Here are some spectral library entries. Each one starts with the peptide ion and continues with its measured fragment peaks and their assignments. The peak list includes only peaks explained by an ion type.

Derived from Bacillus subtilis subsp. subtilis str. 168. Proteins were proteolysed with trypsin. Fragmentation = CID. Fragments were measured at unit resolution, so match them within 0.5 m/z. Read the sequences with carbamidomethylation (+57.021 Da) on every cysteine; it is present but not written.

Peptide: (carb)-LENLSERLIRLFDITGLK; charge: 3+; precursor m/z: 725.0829
317.2 4 y3
418.4 3 y4
531.4 29 y5
532.3 6 y5 iso1
630.2 31 y16(3+)
793.6 4 y7
822.3 100 b13(2+)
878.7 11 b14(2+) or y15-18(2+)
906.7 10 y8
929.3 11 b15(2+)
948.9 14 b16-18(2+) or b16-17(2+)
957.9 61 b16(2+)
1014.4 66 b17(2+)
Match confidence: 0.90